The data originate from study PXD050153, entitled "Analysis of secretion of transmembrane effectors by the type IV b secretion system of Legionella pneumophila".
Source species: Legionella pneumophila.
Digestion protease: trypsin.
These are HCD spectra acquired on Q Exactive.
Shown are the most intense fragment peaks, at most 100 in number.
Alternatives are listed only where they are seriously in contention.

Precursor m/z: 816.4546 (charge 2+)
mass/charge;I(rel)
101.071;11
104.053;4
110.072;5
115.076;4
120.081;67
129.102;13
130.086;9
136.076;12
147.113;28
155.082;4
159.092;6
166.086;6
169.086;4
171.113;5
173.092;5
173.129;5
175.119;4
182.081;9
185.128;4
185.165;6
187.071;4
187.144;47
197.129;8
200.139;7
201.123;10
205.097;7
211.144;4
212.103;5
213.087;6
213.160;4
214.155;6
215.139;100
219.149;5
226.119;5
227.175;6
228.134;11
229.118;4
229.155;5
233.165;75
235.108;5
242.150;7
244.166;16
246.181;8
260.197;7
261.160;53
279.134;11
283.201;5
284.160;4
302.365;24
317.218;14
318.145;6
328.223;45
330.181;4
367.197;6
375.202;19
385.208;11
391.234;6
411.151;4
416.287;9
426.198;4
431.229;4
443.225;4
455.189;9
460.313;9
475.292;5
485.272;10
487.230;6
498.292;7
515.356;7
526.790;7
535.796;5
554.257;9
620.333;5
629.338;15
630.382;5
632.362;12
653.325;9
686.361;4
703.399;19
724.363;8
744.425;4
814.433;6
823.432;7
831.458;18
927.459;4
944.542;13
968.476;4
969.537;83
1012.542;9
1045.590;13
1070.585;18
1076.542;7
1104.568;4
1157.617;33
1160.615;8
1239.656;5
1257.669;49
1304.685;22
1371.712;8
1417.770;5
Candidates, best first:
1. TLLFSTPQNDVVAVK, 99%
Modifications: none | Precursor mass error: +1.0 ppm | Share of listed intensity explained: 59% | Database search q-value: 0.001 | Source protein: Calmodulin-dependent glutamylase SidJ (sidJ, Q5ZTK6)
Peak identities:
  215.139 b2
  969.537 y9
  233.165 LF-CO internal
  120.081 immonium F
  261.160 LF internal
  187.144 a2
  328.223 b3
  1157.617 y11
  147.113 y1
  1304.685 y12
  1070.585 y10
  317.218 y3
  129.102 y1-H2O
  385.208 DVVA internal
  101.071 immonium Q
  485.272 y9 2+
  455.189 PQND internal
  416.287 y4
  554.257 PQNDV internal
  130.086 y1-NH3
  653.325 PQNDVV internal
  246.181 y2
  197.129 b2-H2O
  526.790 y10-H2O 2+
  515.356 y5
  227.175 LL internal
  235.108 FS internal
  171.113 VA internal
  630.382 y6
  229.155 y2-NH3
  1417.770 y13
  226.119 PQ internal
  535.796 y10 2+
  475.292 b4
  744.425 y7